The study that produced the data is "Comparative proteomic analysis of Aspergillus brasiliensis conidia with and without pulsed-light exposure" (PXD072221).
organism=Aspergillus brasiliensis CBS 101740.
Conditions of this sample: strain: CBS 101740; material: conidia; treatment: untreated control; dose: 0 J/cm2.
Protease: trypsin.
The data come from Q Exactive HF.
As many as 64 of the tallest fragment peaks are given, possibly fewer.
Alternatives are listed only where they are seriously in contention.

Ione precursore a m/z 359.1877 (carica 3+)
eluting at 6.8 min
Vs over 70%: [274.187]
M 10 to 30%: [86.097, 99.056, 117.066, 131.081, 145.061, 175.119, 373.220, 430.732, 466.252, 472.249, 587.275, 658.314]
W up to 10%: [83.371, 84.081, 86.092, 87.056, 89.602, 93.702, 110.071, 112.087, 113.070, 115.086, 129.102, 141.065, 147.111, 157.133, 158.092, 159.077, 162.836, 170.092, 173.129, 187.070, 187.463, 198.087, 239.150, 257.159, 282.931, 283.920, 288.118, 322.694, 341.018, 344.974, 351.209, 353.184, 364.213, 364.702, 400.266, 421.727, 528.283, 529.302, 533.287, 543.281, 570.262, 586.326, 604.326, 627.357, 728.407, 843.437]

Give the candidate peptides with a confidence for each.
GSADTVRDVR (99%)

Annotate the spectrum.
imm. R-NH3 at 112.087; a2 at 117.066; SA-CO internal at 131.081; SA-H2O internal at 141.065; b2 at 145.061; y1-NH3 at 158.092; SA internal at 159.077; y1 at 175.119; AD internal at 187.070; b3-H2O at 198.087; y2-NH3 at 257.159; y2 at 274.187; ADT internal at 288.118; y5(2+) at 322.694; p-H2O(3+) at 353.184; y6-H2O(2+) at 364.213; y6-NH3(2+) at 364.702; y6(2+) at 373.220; y7-H2O(2+) at 421.727; y7(2+) at 430.732; y8(2+) at 466.252; DTVR internal at 472.249; y4-NH3 at 528.283; y5-NH3 at 627.357; y6-NH3 at 728.407; y7-NH3 at 843.437

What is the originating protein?
Catalase (ASPBRDRAFT_130627, A0A1L9UD77), residues 139 to 148 (other genes whose proteins hold it: 2).

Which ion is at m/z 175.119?
m/z: 175.119 | Ion: y1 | Description: the last residue (R), charge 1+

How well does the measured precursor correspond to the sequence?
From the calculated m/z, 359.1879, an error of -0.5 ppm follows.